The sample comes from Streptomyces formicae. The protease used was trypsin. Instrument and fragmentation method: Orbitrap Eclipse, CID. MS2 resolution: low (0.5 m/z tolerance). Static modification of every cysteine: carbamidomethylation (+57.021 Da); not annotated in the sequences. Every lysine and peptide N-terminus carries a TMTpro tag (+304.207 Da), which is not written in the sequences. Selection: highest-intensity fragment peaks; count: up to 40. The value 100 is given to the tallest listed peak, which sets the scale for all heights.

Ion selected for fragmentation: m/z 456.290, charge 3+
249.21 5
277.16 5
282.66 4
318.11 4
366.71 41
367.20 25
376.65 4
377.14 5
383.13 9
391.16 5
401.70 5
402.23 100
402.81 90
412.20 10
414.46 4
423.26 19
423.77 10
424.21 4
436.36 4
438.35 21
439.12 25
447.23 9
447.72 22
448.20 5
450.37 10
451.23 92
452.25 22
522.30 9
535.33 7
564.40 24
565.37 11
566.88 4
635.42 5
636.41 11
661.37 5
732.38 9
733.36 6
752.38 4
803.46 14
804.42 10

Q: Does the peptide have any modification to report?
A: Modifications to report: none.

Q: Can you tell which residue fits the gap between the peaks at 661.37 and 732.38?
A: For a gap of 71.01, the match is alanine (A), with residue mass 71.04.

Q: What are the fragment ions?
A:
282.66 y2 2+
366.71 b5 2+
402.23 b6 2+
439.12 y6 2+
451.23 y1
452.25 y1 M+1
564.40 y2
565.37 y2 M+1
635.42 y3
661.37 b4
732.38 b5
733.36 b5 M+1
803.46 b6

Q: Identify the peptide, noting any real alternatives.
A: DAAVAALK
Probability: 85%
Other candidates: STAAPALK - 10%

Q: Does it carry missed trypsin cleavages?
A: Count: 0.

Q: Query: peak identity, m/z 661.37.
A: m/z 661.37: b4, the first 4 residues (DAAV), charge 1+.

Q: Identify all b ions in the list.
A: b4, b5 and b6.